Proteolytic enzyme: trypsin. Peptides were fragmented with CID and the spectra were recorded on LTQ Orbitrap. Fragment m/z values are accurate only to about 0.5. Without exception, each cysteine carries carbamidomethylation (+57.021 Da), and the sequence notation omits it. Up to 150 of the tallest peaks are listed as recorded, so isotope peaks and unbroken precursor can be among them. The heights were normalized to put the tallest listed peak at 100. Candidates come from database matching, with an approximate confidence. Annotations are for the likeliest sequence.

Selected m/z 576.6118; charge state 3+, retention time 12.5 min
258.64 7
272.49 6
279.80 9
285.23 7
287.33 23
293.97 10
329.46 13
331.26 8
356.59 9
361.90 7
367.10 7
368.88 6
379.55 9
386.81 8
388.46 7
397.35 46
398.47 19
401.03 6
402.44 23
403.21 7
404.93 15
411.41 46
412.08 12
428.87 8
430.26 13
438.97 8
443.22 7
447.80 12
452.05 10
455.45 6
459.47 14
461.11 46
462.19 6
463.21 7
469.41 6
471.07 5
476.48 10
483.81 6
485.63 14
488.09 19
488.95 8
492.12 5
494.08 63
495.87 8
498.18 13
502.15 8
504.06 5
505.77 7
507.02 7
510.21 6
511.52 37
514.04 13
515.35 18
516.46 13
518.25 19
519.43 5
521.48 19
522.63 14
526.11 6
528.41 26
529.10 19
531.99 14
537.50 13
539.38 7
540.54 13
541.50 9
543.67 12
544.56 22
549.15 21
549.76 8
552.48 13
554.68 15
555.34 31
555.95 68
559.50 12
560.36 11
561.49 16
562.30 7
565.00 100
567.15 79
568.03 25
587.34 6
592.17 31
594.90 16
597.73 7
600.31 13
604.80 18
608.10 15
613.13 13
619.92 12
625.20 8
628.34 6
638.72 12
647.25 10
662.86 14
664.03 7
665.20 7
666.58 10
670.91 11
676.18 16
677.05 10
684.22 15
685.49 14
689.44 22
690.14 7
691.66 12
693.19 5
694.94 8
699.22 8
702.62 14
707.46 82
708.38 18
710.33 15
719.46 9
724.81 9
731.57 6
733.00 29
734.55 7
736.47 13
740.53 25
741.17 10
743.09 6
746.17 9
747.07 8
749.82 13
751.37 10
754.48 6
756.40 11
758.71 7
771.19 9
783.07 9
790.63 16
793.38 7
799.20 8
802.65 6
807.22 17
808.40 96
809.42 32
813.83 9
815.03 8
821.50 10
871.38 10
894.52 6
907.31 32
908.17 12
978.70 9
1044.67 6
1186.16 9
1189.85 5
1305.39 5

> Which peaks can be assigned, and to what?
y5	521.48
y6	592.17
y7	707.46
y8	808.40
y8²⁺	404.93
y9	907.31
y10	1044.67
y14²⁺	740.53
y14³⁺	494.08
b4	443.22
b6	684.22
b7	821.50
b7²⁺	411.41
b8²⁺	461.11
b9²⁺	511.52
y7 M+1	708.38
y8 M+1	809.42
y9 M+1	908.17

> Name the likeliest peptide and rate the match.
M(+15.99)THGQIHVTDASTASR (98%)

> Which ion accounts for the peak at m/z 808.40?
What appears at m/z 808.40 is y8, namely the last 8 residues (TDASTASR), charge 1+.

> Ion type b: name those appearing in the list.
b4, b6, b7, b8 and b9.

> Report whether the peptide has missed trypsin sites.
No missed cleavages.